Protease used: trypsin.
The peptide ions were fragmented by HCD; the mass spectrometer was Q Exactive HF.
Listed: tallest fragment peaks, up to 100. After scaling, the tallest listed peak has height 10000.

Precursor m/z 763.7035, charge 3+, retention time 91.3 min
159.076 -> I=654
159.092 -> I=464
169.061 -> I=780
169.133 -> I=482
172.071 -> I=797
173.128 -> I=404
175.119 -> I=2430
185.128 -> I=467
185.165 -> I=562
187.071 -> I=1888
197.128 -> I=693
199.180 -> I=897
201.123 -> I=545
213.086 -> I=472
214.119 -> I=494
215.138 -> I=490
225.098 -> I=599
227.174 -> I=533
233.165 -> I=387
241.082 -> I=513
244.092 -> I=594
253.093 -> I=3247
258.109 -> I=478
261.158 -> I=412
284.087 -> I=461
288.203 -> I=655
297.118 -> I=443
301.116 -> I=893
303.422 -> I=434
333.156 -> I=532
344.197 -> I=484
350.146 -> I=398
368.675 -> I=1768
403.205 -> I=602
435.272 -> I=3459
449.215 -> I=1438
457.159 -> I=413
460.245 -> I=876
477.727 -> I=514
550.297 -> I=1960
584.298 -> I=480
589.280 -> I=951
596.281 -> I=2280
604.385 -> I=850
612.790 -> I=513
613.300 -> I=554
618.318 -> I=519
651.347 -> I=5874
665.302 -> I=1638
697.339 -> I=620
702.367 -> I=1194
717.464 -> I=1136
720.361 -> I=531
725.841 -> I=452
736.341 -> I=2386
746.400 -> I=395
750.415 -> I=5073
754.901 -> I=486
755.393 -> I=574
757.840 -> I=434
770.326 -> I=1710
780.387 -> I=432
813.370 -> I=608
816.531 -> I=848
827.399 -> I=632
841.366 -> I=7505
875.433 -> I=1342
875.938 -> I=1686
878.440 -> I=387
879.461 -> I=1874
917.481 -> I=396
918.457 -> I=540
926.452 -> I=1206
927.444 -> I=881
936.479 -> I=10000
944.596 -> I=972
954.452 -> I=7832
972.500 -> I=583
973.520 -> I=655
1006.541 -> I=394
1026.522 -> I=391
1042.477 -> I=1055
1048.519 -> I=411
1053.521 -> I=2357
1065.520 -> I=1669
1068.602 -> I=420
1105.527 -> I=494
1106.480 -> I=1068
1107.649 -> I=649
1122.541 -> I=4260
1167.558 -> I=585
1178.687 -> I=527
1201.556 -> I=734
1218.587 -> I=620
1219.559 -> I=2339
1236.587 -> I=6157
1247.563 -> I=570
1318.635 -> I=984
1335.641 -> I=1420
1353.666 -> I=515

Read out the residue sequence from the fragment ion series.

From precursor m/z 763.7035 and charge 3+, the neutral mass comes to 2288.089 Da.

With water plus a proton (19.018) as the starting point, the y ladder from the C-terminus reads:
y1 175.119: +156.101 = R
y2 288.203: +113.084 = L/I
y3 435.272: +147.069 = F
y4 550.297: +115.025 = D
y5 651.347: +101.050 = T
y6 750.415: +99.068 = V
y7 879.461: +129.046 = E
y8 936.479: +57.018 = G
y9 1065.520: +129.041 = E
y10 1122.541: +57.021 = G
y11 1236.587: +114.046 = N
Step from the final y ion to the whole peptide (MH+): 1052.51 = a gap, left open

b series, reading in from the N-terminus, initial value a proton (1.007):
b2 253.093: +252.086 = a gap that may be D + H (this step gives no order)
b3 350.146: +97.053 = P
b4 449.215: +99.069 = V
b5 596.281: +147.066 = F
b6 770.326: +174.045 = C(+71.04)
b7 841.366: +71.040 = A
b8 954.452: +113.086 = L/I
b9 1053.521: +99.069 = V
b10 1167.558: +114.037 = N

From these steps alone: <252.086>PVFC[Propionamide]ALVNGEGEVTDFLR. L stands for leucine or isoleucine, which have the same mass.

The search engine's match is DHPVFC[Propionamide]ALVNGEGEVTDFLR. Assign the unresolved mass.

252.086 Da is DH, whose residues add up to 252.086.
Total: 2288.090 Da calculated, 2288.089 Da from the precursor.

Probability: 0.99
Interpreted peaks: {"175.12": "y1", "288.20": "y2", "435.27": "y3", "550.30": "y4", "651.35": "y5", "750.42": "y6", "879.46": "y7", "936.48": "y8", "1065.52": "y9", "1122.54": "y10", "1236.59": "y11", "253.09": "b2", "350.15": "b3", "449.22": "b4", "596.28": "b5", "770.33": "b6", "841.37": "b7", "954.45": "b8", "477.73": "b8++", "1053.52": "b9", "1167.56": "b10", "612.79": "b11++", "1219.56": "y11-NH3", "1318.64": "y12-NH3", "225.10": "a2", "813.37": "a7", "926.45": "a8", "159.08": "int. GE-CO", "169.06": "int. GE-H2O", "169.13": "int. PV-CO", "172.07": "int. NG", "173.13": "int. VT-CO", "185.13": "int. AL", "187.07": "int. GE", "197.13": "int. PV", "201.12": "int. VT", "214.12": "int. VN", "233.17": "int. FL-CO", "244.09": "int. GEG", "261.16": "int. FL", "301.12": "int. NGE", "344.20": "int. PVF", "589.28": "int. PVFC[Propionamide]A", "702.37": "int. PVFC[Propionamide]AL"}